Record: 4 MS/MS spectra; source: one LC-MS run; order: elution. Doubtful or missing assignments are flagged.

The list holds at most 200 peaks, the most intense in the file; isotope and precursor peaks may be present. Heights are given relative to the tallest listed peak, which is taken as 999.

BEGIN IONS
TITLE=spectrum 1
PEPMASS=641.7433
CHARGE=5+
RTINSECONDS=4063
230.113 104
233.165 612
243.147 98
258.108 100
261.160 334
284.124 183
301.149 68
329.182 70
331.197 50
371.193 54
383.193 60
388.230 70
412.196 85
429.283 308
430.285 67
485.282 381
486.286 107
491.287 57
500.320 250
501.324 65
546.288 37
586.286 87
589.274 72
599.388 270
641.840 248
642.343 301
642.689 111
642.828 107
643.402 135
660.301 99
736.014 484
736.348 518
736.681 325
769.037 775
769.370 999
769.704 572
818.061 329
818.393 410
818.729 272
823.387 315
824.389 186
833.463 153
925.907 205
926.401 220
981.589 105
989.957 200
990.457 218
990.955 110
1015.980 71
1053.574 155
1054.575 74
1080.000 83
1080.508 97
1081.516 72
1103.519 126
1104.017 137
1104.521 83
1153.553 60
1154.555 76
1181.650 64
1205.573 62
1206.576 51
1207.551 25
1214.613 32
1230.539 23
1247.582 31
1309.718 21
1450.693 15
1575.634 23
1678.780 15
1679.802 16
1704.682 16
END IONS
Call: SLQELLSAHSLSSWGAEVKAEPGEVVAPKGK
Posterior probability: 0.60
Precursor neutral mass: 3203.680 Da
Explained peaks: y4 429.28, y5 +A 500.32, y6 +V 599.39, y10(2+) 491.29, y12 +AE 1181.65, y17(2+) 833.46, b3 +SLQ 329.18, y4+i 430.29, y5+i 501.32

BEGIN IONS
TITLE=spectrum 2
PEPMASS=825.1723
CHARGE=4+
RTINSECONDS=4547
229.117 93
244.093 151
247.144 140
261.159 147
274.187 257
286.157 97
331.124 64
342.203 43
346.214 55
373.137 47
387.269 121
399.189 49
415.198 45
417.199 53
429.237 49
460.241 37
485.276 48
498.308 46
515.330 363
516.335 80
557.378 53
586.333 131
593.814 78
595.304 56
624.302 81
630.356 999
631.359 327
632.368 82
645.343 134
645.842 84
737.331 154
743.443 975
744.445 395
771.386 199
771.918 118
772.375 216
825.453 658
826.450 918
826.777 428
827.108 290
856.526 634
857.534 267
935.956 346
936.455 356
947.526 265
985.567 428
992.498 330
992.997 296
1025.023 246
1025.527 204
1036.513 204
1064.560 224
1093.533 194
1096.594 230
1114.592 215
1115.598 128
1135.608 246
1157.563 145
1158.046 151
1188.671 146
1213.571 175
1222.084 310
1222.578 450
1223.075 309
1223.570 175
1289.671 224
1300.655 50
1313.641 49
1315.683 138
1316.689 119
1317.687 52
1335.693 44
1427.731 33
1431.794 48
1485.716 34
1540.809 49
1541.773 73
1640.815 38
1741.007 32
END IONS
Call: TDKPRLEDKDDLDVTELSNEQLLDQLVR
Posterior probability: 0.90
Elemental formula: C139H233N39O53; Calculated monoisotopic mass: 3296.6736 Da; Precursor error: -4.1 ppm; From protein: Thymopoietin (Tmpo, Q3U955); Organism: Mus musculus; Precursor neutral mass: 3296.660 Da; Stretches of unproven order: T1-D11, L12-D13, T15-E16, S18-E20, V27-R28
Explained peaks: y2 +VR 274.19, y3 +L 387.27, y4 +Q 515.33, y5 +D 630.36, y6 +L 743.44, y7 +L 856.53, b11 1313.64, b13(2+) +LD 771.39, b14 +V 1640.82, b16(2+) +TE 935.96, b16(3+) 624.30, b17(2+) +L 992.50, b20(2+) +SNE 1157.56, y4-NH3 498.31, y9-NH3 1096.59, internal DL 229.12, internal NE 244.09, internal SNE 331.12, internal LLD 342.20, internal LDVT 429.24, y4+i 516.34, y5+i 631.36, y5+2i 632.37, y6+i 744.45, y7+i 857.53, b16(2+)+i 936.46, b17(2+)+i 993.00

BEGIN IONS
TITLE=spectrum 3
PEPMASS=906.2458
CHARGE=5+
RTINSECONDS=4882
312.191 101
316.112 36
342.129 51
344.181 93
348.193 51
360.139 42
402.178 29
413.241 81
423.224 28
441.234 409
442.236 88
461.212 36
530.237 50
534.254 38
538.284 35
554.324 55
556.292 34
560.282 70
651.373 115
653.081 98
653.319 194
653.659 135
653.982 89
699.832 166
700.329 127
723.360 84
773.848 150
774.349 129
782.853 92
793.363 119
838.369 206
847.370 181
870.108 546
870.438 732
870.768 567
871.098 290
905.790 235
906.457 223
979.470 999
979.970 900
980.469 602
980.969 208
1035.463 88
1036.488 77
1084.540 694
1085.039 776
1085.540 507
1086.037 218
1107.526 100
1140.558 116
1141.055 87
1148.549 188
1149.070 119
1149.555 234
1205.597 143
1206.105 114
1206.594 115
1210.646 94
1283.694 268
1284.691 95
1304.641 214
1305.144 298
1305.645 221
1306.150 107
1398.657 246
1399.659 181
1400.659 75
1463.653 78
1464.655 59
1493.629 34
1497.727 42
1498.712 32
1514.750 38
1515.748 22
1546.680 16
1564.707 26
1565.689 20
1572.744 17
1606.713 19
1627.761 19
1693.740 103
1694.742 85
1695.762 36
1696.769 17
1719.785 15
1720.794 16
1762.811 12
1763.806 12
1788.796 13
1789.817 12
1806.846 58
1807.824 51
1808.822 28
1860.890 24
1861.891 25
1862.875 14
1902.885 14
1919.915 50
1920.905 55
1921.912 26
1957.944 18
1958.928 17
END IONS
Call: SLFGEDEKELGEETEIIPTLEPLPPHEVPGHQSVFMNEPR
Posterior probability: 0.90
Elemental formula: C201H308N50O67S; Calculated monoisotopic mass: 4526.1952 Da; Precursor error: -0.6 ppm; From protein: Cleavage and polyadenylation specificity factor subunit 2 (Cpsf2, O35218); Organism: Mus musculus; Precursor neutral mass: 4526.193 Da; Stretches of unproven order: S1-F3, G4-E5, D6-E9, G11-E13, P18-T19, P22-L23, P25-E27, P29-H31, S33-V34, F35-R40
Explained peaks: y6 793.36, y8 +SV 979.47, y9 +Q 1107.53, y12 +PGH 1398.66, y12(2+) 699.83, y13 +V 1497.73, y16 +PHE 1860.89, y17 +P 1957.94, y17(3+) 653.32, y19(2+) +PL 1084.54, y19(3+) 723.36, y20(2+) +E 1149.07, y21(2+) +L 1205.60, y23(2+) +PT 1304.64, y23(3+) 870.11, b3 +SLF 348.19, b5 +GE 534.25, b9 1035.46, b10 +L 1148.55, b13 +GEE 1463.65, b14 +T 1564.71, b14(2+) 782.85, b15 +E 1693.74, b15(2+) 847.37, b16 +I 1806.85, b17 +I 1919.92, y20-NH3(2+) 1140.56, b14-H2O 1546.68, b14-H2O(2+) 773.85, b15-H2O(2+) 838.37, b16-H2O 1788.80, b17-NH3 1902.89, internal IPT 312.19, internal GEE 316.11, internal EET-H2O 342.13, internal TEI 344.18, internal EET 360.14, internal PTLE 441.23, internal PPHE 461.21, internal PTLEP 538.28, internal PPHEV 560.28, internal PTLEPL 651.37, internal PTLE+i 442.24, y17(3+)+i 653.66, y12(2+)+i 700.33, b14-H2O(2+)+i 774.35, y23(3+)+i 870.44, y23(3+)+2i 870.77, y23(3+)+3i 871.10, y8+i 980.47, y19(2+)+i 1085.04, y19(2+)+2i 1085.54, y19(2+)+3i 1086.04, y20-NH3(2+)+i 1141.06, b10+i 1149.56, y21(2+)+i 1206.11, y23(2+)+i 1305.14, y23(2+)+2i 1305.65, y23(2+)+3i 1306.15, y12+i 1399.66, y12+2i 1400.66, b13+i 1464.66, b15+i 1694.74, y16+i 1861.89, b17+i 1920.91, b17+2i 1921.91

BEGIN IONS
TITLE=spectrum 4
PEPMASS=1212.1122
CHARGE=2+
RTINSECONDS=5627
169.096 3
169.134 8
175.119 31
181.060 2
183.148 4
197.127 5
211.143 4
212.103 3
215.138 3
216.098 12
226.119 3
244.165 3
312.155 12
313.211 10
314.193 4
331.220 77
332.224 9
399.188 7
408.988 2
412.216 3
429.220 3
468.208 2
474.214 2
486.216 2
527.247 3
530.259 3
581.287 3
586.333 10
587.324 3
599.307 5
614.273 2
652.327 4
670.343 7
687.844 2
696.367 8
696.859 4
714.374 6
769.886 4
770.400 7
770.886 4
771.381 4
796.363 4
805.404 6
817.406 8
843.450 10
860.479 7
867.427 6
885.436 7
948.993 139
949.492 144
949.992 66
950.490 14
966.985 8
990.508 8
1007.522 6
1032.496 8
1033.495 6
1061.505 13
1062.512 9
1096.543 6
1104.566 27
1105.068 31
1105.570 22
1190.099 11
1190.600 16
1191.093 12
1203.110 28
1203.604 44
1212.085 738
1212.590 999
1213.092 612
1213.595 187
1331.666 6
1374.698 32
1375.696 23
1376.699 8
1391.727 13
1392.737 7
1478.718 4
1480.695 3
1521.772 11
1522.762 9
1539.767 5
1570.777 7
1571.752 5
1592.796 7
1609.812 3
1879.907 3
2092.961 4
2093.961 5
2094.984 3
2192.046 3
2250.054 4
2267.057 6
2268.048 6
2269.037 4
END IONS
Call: SQPVDSSLAFPWTFPFGIDRR
Posterior probability: 0.99
Elemental formula: C113H163N29O31; Calculated monoisotopic mass: 2422.2070 Da; Precursor error: +1.2 ppm; From protein: Zinc finger and BTB domain-containing protein 44 (Zbtb44, Q8R0A2); Organism: Mus musculus; Precursor neutral mass: 2422.210 Da; Stretches of unproven order: S1-Q2, P3-V4, S7-L8, P11-T13, P15-D19
Explained peaks: y1 +R 175.12, y2 +R 331.22, y7 860.48, y8 +F 1007.52, y11 +PWT 1391.73, y11(2+) 696.37, y12(2+) +F 769.89, y13 +A 1609.81, y13(2+) 805.40, y16(2+) +SSL 948.99, y19(2+) +PVD 1104.57, b2 +SQ 216.10, b4 +PV 412.22, b5 +D 527.25, b6 +S 614.27, b9 +SLA 885.44, b10 +F 1032.50, b19 2092.96, y2-H2O 313.21, y2-NH3 314.19, y3-NH3 429.22, y7-NH3 843.45, y8-NH3 990.51, y11-NH3 1374.70, y11-NH3(2+) 687.84, y12-NH3 1521.77, y13-NH3 1592.80, b9-H2O 867.43, precursor-H2O(2+) 1203.11, internal PV-CO 169.13, internal PV 197.13, internal QP 226.12, internal PVD 312.16, internal PVDS 399.19, internal PVDSS 486.22, internal PFGID 530.26, internal PVDSSL 599.31, y2+i 332.22, y16(2+)+i 949.49, y16(2+)+2i 949.99, y16(2+)+3i 950.49, b10+i 1033.50, y19(2+)+i 1105.07, y19(2+)+2i 1105.57, precursor-H2O(2+)+i 1203.60, y11-NH3+i 1375.70, y11-NH3+2i 1376.70, y11+i 1392.74, y12-NH3+i 1522.76, b19+i 2093.96

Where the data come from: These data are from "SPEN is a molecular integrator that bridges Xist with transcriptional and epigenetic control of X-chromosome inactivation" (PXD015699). Sample organism: Mus musculus. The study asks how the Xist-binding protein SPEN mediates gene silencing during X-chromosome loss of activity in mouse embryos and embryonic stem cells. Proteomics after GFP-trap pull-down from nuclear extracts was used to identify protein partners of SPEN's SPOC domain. Experimental condition: material: nuclear extract; extract: GFP-trap immunoprecipitate. Proteins were proteolysed with trypsin. Acquisition details: instrument Q Exactive HF-X, fragmentation HCD.